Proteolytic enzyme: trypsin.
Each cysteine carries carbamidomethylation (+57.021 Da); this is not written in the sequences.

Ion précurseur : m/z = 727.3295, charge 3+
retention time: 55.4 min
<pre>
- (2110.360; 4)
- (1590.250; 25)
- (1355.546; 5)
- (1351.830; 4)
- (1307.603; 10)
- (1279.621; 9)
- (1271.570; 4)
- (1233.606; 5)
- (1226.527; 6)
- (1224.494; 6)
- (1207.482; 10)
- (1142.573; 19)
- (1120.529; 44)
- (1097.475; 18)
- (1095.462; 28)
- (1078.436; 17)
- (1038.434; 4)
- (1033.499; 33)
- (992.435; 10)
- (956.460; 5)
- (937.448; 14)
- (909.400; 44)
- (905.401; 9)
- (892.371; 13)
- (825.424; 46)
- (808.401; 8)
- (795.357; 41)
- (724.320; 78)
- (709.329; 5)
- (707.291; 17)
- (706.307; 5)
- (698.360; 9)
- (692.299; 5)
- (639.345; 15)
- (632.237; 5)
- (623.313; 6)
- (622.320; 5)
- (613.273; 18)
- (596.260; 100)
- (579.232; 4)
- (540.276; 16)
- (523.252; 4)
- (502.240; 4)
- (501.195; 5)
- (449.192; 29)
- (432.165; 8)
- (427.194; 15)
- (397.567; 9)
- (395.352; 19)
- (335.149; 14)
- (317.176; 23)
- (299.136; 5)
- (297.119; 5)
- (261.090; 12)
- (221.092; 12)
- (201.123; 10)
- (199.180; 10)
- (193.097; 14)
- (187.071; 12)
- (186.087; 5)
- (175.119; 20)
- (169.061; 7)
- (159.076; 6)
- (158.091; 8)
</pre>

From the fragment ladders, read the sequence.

The precursor m/z of 727.3295 at charge 3+ translates to a neutral mass of 2178.967 Da.

Reading the y ions from the C-terminus, with water plus a proton (19.018) as the start:
y1 175.119: +156.101 = R
y2 335.149: +160.030 = C(+57.02)
y3 449.192: +114.043 = N
y4 596.260: +147.068 = F
y5 724.320: +128.060 = Q
y6 795.357: +71.037 = A
y7 909.400: +114.043 = N
y8 1038.434: +129.034 = E
y9 1095.462: +57.028 = G
y10 1224.494: +129.032 = E
y11 1355.546: +131.052 = M
Step from the final y ion to the whole peptide (MH+): 824.43 = a gap, not read here

b series, N-terminal residue first, counted from a proton (1.007):
b? 613.273: +612.266 = a gap, not read here
b? 825.424: +212.151 = perhaps L/I + V (order unknown)
b? 956.460: +131.036 = M
b? 1271.570: +315.110 = perhaps E + W (order unknown)

Reading, N- to C-terminus: <gap 612.266><gap 212.151>MEGENAQFNCR (unresolved stretches are given as masses).

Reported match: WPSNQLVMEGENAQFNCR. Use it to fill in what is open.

WPSNQ accounts for the 612.266 gap (calc. 612.266).
LV accounts for the 212.151 gap (calc. 212.152).
The peptide's calculated mass is 2178.958 Da.

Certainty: 0.99
Labelled peaks: 175.119 = y1, 335.149 = y2, 449.192 = y3, 596.260 = y4, 724.320 = y5, 795.357 = y6, 909.400 = y7, 1038.434 = y8, 1095.462 = y9, 1224.494 = y10, 1355.546 = y11, 905.401 = y15^2+, 613.273 = b5, 825.424 = b7, 956.460 = b8, 1271.570 = b11, 158.091 = y1-NH3, 432.165 = y3-NH3, 579.232 = y4-NH3, 707.291 = y5-NH3, 892.371 = y7-NH3, 1078.436 = y9-NH3, 1207.482 = y10-NH3, 709.329 = b6-NH3, 808.401 = b7-NH3, 159.076 = int. EG-CO, 169.061 = int. EG-H2O, 186.087 = int. NA, 187.071 = int. EG, 261.090 = int. ME, 299.136 = int. PSN, 427.194 = int. PSNQ, 540.276 = int. PSNQL, 639.345 = int. PSNQLV